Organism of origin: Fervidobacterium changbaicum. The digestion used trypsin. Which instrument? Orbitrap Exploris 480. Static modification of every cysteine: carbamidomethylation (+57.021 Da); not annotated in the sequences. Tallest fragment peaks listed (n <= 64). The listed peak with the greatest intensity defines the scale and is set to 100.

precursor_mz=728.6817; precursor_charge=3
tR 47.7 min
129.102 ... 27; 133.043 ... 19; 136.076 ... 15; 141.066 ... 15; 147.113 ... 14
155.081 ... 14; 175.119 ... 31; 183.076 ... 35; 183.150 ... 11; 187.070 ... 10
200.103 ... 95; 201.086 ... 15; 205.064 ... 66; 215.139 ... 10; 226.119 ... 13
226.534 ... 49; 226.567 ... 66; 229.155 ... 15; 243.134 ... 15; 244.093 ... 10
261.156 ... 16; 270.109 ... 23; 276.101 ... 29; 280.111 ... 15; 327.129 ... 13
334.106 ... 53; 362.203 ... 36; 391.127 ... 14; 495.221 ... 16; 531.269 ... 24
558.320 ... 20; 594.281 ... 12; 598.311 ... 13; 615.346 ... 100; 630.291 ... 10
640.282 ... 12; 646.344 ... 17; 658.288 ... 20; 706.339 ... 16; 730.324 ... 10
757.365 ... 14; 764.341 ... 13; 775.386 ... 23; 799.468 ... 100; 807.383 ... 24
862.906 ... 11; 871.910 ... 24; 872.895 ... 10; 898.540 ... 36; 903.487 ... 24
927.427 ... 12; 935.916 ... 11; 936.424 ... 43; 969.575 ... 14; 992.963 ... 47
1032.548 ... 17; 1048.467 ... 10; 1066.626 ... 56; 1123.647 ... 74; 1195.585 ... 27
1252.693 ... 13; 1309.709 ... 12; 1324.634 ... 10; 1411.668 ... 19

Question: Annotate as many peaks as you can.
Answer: y1 175.12 | y5 646.34 | y6 775.39 | y7 903.49 | y8 1032.55 | y9 1195.59 | y9²⁺ 598.31 | y10 1324.63 | y11 1411.67 | y11²⁺ 706.34 | y13²⁺ 807.38 | y14²⁺ 871.91 | y15²⁺ 936.42 | y16²⁺ 992.96 | b2 200.10 | y14-H2O²⁺ 862.91 | y15-H2O²⁺ 927.43 | y17-NH3²⁺ 1048.47 | b2-NH3 183.08 | Imm-Y 136.08

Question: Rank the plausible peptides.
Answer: AQIEQ[Deamidated]TTSEYEKETLQER
Assignment confidence: 98%

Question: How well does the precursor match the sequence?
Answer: Taking 728.6816 as the calculated m/z, the error equals +0.1 ppm.

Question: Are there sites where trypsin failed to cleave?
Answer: Cleavage was missed after K12, for a total of 1.

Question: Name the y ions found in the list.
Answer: y1, y5, y6, y7, y8, y9, y10, y11, y13, y14, y15 and y16.